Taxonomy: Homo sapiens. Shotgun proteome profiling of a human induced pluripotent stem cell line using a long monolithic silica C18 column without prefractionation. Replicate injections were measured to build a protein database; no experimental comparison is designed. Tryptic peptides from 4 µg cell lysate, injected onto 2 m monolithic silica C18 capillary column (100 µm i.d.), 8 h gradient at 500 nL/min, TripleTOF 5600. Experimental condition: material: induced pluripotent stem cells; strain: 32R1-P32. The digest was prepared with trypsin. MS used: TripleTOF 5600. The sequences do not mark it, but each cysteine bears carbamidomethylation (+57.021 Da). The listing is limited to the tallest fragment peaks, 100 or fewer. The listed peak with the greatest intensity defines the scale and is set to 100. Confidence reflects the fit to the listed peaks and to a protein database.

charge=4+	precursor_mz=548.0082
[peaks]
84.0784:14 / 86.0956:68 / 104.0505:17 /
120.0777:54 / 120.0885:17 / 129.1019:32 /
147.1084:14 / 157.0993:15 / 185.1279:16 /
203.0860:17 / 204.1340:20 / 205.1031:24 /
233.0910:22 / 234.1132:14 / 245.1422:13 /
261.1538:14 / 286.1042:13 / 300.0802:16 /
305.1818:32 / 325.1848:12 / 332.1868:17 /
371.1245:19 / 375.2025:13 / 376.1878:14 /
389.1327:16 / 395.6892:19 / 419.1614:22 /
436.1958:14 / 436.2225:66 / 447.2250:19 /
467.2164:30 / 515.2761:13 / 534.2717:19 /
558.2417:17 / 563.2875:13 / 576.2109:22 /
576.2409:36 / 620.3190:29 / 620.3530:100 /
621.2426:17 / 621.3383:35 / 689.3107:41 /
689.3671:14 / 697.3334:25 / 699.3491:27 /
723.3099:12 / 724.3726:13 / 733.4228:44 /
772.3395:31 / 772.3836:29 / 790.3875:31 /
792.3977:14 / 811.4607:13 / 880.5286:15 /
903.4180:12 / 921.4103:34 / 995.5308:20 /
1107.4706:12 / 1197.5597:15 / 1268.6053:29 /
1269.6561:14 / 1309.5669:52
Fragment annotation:
y2: 204.1340
y3: 305.1818
y4: 436.2225
y6: 620.3530
y7: 733.4228
y9: 995.5308
y11: 1197.5597
y12: 1268.6053
b5: 576.2409
b6: 689.3107
b7: 790.3875
b7++: 395.6892
b8: 921.4103
b10: 1107.4706
y1-H2O: 129.1019
b5-H2O: 558.2417
b8-H2O: 903.4180
internal TITM: 447.2250
imm L/I: 86.0956
imm M: 104.0505
imm F: 120.0777
Proposed peptides:
  KADCTITMADSDFLALMTGK (99%)
Calculated monoisotopic mass: 2188.0214 Da; Precursor error: -8.1 ppm; Cleavages seen: 12 of 19; Source protein: Sterol carrier protein 2 (SCP2, P22307); Location: 492-511; Measured neutral mass: 2188.004 Da